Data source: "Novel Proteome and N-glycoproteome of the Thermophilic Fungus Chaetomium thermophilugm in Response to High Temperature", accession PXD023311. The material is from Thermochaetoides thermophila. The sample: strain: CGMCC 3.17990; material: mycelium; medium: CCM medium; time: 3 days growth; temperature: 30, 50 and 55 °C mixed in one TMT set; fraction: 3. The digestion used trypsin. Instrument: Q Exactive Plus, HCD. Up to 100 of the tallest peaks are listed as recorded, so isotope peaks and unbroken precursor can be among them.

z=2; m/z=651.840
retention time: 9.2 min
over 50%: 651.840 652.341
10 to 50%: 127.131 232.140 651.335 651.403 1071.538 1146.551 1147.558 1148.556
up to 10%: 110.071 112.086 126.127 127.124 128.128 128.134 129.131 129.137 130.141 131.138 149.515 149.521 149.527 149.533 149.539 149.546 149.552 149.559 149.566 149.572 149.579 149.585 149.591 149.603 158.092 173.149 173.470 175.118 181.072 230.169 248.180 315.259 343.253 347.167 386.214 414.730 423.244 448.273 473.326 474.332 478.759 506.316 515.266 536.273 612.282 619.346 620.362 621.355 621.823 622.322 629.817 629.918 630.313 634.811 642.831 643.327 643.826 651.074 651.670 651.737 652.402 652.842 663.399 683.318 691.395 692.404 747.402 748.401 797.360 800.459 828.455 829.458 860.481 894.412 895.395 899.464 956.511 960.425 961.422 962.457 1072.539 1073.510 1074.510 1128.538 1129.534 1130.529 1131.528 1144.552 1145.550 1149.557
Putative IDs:
1. [TMT6plex]-LYNAHQDGR (confidence 0.99)
Modifications: a TMT 6/10/11-plex tag on the N-terminus
Molecular formula: C53[13C]4H88N17[15N]O17
Monoisotopic mass: 1301.6679 Da
Share of listed intensity explained: 64%
Bond coverage: 8 of 8
Protein match: Cellular morphogenesis protein (CTHT_0003490, G0RZM5)
Taxon: Chaetomium thermophilum
Neutral mass: 1301.665 Da
Residues whose order the peaks leave open: none
What each peak is:
- y(1), 175.118
- y(2), 232.140
- y(3), 347.167
- y(5), 612.282
- y(6), 683.318
- y(7), 797.360
- y(8), 960.425
- b(1), 343.253
- b(2), 506.316
- b(3), 620.362
- b(4), 691.395
- b(5), 828.455
- b(5)++, 414.730
- b(6), 956.511
- b(6)++, 478.759
- b(7), 1071.538
- b(7)++, 536.273
- y(1)-NH3, 158.092
- a(1), 315.259
- a(4), 663.399
- a(5), 800.459
- precursor-H2O++, 642.831
- precursor-NH3++, 643.327
- precursor++, 651.840
- imm H, 110.071
- imm R-NH3, 112.086
- tag ion, 230.169
- reporter, 126.127
- reporter, 127.124
- reporter, 127.131
- reporter, 128.128
- reporter, 128.134
- reporter, 129.131
- reporter, 129.137
- reporter, 130.141
- reporter, 131.138
- precursor-NH3++ isotope, 643.826
- precursor++ isotope, 652.341
- precursor++ 2nd isotope, 652.842
- b(4) isotope, 692.404
- b(5) isotope, 829.458
- y(8) isotope, 961.422
- b(7) isotope, 1072.539